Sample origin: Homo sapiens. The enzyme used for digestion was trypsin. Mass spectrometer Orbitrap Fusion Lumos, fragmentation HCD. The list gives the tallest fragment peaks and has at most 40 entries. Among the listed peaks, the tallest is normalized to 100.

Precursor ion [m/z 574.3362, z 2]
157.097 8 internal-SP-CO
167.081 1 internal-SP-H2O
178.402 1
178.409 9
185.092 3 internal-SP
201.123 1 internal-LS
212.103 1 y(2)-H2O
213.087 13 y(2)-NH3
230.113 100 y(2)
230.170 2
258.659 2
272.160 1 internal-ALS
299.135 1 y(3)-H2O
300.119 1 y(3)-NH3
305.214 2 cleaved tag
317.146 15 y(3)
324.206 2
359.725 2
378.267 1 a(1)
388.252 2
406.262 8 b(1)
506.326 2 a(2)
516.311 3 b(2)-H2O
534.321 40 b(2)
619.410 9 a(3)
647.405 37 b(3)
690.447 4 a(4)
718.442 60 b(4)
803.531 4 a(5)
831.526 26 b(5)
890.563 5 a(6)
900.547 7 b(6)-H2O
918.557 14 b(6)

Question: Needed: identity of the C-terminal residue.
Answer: Asparagine (N).

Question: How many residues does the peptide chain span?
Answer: Length: 8 residues.

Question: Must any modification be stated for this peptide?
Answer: Yes, record a TMTpro tag on the N-terminus.

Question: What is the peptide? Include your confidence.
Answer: [TMTpro]-TQIALSPN, high

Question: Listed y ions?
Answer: y2 and y3.

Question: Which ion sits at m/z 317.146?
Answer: m/z 317.146 is due to y(3), that is, the last 3 residues (SPN), charge 1+.

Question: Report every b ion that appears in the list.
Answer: b1, b2, b3, b4, b5 and b6.

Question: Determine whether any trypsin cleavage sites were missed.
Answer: No, none.